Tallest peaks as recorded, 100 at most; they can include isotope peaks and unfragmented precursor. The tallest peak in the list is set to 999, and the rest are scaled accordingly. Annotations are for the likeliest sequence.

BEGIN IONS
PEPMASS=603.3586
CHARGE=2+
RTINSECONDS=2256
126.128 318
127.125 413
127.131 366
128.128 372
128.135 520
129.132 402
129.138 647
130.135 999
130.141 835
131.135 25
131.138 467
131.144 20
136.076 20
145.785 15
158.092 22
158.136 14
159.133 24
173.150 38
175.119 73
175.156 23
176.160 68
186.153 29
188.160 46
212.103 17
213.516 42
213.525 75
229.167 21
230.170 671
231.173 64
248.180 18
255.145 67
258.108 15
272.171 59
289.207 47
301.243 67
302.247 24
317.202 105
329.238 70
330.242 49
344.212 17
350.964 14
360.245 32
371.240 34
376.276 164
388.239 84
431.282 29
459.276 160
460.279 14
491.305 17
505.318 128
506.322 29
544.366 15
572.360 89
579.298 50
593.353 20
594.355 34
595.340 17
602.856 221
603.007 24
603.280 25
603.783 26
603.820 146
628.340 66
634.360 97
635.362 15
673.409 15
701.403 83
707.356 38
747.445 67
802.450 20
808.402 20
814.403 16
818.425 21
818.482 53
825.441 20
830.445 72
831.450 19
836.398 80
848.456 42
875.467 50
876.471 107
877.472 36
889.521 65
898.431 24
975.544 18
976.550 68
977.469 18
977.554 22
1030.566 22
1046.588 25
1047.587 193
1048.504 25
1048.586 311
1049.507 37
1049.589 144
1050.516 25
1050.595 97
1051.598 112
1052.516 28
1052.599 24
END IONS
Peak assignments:
m/z 376.276: y1
m/z 505.318: y2
m/z 634.360: y3
m/z 747.445: y4
m/z 818.482: y5
m/z 889.521: y6
m/z 317.202: b1
m/z 388.239: b2
m/z 459.276: b3
m/z 572.360: b4
m/z 701.403: b5
m/z 830.445: b6
m/z 289.207: a1
m/z 360.245: a2
m/z 431.282: a3
m/z 544.366: a4
m/z 673.409: a5
m/z 802.450: a6
m/z 594.355: precursor-H2O 2+
m/z 230.170: tag ion
m/z 126.128: reporter ion
m/z 127.125: reporter ion
m/z 127.131: reporter ion
m/z 128.128: reporter ion
m/z 128.135: reporter ion
m/z 129.132: reporter ion
m/z 129.138: reporter ion
m/z 130.135: reporter ion
m/z 130.141: reporter ion
m/z 131.135: reporter ion
m/z 131.138: reporter ion
m/z 131.144: reporter ion
m/z 231.173: tag ion iso1
m/z 460.279: b3 iso1
m/z 506.322: y2 iso1
m/z 635.362: y3 iso1
m/z 831.450: b6 iso1
Candidates:
  (+229.16)-SAAIEEK(+229.16), probability 99%
Mods: a TMT 6/10/11-plex tag on the N-terminus and a TMT 6/10/11-plex tag on K7
Share of listed intensity explained: 70%
Protein match: Titin (TTN, A0A5F5PKC5)
Residues: 33432-33438
Taxon: Equus caballus
Neutral mass: 1204.703 Da
Order taken from the database: none

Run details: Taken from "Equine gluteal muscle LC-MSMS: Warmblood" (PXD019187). The origin of the sample is Equus caballus. Sample details: strain: Warmblood; material: gluteus medius muscle; mixed groups: myofibrillar myopathy and control horses in one TMT10 set; extract: RIPA buffer protein extract, tryptic peptides. The digest was prepared with trypsin. The measurements were made on Q Exactive HF.